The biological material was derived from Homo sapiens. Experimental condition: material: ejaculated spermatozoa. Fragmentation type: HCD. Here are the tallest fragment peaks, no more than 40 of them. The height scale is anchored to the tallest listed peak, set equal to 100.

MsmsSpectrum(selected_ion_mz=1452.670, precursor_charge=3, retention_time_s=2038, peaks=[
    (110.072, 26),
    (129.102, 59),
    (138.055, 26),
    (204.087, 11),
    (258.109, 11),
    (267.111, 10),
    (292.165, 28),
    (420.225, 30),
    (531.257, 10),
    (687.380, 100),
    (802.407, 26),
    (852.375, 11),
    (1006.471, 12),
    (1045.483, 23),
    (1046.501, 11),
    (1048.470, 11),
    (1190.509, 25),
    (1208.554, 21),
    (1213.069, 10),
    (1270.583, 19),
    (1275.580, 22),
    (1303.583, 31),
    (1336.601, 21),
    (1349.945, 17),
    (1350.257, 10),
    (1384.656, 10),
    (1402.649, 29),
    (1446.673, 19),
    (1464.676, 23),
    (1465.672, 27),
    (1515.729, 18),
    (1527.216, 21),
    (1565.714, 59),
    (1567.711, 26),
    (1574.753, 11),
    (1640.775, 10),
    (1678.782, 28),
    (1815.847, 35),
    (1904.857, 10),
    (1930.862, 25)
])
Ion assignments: 687.380 (y6), 802.407 (y7 +D), 1045.483 (y9 +NE), 1208.554 (y10 +Y), 1336.601 (y11 +Q), 1464.676 (y12 +Q), 1565.714 (y13 +T), 1678.782 (y14 +L), 1815.847 (y15 +H), 1930.862 (y16 +D), 1527.216 (y26^2), 1640.775 (y28^2 +NI), 292.165 (b2 +YK), 420.225 (b3 +Q), 852.375 (b7), 1190.509 (b10 +SHN), 1303.583 (b11 +I), 1402.649 (b12 +V), 1515.729 (b13 +I), 1006.471 (b17^2), 1446.673 (b25^2), 1574.753 (b27^2 +QQ), 531.257 (b4-H2O), 1384.656 (b12-H2O), 1904.857 (b32-NH3^2), 258.109 (QE internal), 110.072 (Imm-H), 1465.672 (y12 iso1)
Proposed sequence: YKQESSESHNIVITEHEVAQ[Deamidated]DDHLTQQYNEDRNPIST [likely, 75%]; or YKQESSESHNIVITEHEVAQDDHLTQQYNEDRNPIST picked at isotope +1 [long shot, 20%]
Deamidation and a 13C precursor both add about 1 Da.